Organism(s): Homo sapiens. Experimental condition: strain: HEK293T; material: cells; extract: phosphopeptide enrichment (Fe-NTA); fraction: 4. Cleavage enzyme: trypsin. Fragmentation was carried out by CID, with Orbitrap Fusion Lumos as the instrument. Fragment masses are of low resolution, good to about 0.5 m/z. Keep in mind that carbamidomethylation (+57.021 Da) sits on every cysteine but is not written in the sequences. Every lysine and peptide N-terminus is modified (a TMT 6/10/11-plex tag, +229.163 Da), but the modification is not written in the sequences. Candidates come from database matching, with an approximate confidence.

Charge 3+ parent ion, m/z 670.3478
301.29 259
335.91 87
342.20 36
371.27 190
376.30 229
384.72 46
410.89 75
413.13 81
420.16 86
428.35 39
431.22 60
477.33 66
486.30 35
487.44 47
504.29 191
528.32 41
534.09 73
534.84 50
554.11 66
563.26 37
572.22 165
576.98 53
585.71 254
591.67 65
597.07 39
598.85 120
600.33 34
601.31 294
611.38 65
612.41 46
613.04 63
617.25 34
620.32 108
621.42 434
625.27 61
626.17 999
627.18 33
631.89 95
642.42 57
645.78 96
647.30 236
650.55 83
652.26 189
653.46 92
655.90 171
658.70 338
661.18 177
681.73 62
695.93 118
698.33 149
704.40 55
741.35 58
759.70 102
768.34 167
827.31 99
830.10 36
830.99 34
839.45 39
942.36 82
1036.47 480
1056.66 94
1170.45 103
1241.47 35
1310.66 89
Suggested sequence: ELIIEDNNAS(ph)PQK [99%]
Mods: phosphorylation on S10
Molecular formula: C78[13C]8H144N19[15N]2O31P
Calculated mass: 2008.0284 Da
Mass error: -3.4 ppm
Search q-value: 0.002
Protein match: Telomere-associated protein RIF1 (RIF1, Q5UIP0)
Location: 2135-2147
Organism: Homo sapiens
Termini: one end was not made by the enzyme
Residues whose order the peaks leave open: E1-I4
Annotation: 376.30 [y_1], 504.29 [y_2], 601.31 [y_3], 301.29 [y_3++], 768.34 [y_4], 384.72 [y_4++], 839.45 [y_5], 420.16 [y_5++], 477.33 [y_6++], 534.09 [y_7++], 591.67 [y_8++], 698.33 [b_4], 827.31 [b_5], 942.36 [b_6], 1056.66 [b_7], 1170.45 [b_8], 585.71 [b_8++], 1241.47 [b_9], 621.42 [b_9++], 486.30 [y_2-H2O], 335.91 [y_4-H3PO4++], 741.35 [y_5-H3PO4], 371.27 [y_5-H3PO4++], 428.35 [y_6-H3PO4++], 647.30 [y_9-H2O++], 576.98 [b_8-H2O++], 1310.66 [b_10-H3PO4], 655.90 [b_10-H3PO4++], 695.93 [b_10-H2O++]